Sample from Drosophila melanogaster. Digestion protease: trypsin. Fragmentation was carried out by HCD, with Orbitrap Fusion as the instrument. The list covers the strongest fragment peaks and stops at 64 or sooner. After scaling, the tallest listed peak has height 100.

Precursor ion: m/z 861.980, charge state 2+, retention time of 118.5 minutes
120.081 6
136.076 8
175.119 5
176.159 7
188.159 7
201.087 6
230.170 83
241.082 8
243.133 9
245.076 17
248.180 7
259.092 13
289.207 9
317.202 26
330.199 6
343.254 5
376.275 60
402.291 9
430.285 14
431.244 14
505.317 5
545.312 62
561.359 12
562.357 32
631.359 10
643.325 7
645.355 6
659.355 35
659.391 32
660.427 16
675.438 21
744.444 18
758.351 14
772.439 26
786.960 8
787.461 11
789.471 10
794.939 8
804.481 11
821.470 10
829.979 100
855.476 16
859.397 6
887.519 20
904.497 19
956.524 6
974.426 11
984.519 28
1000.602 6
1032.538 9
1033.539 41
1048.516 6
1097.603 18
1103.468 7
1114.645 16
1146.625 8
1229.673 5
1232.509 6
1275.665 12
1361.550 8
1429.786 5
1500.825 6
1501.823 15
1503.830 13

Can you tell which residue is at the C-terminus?
K, that is, lysine.

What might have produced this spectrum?
[+229.1629]-SLDNLM[+15.9949]ELWK[+229.1629] - 0.99

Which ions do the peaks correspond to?
230.170: tag ion, 289.207: a1, 317.202: b1, 376.275: y1, 402.291: a2, 430.285: b2, 545.312: b3, 562.357: y2, 631.359: a4, 659.355: b4, 675.438: y3, 744.444: a5, 772.439: b5, 787.461: y4-NH3, 804.481: y4, 829.979: p-CH4SO²⁺, 855.476: b6-CH4SO, 887.519: y5-CH4SO, 984.519: b7-CH4SO, 1000.602: y6-CH4SO, 1048.516: b7, 1097.603: b8-CH4SO, 1114.645: y7-CH4SO, 1229.673: y8-CH4SO, 1275.665: y8-H2O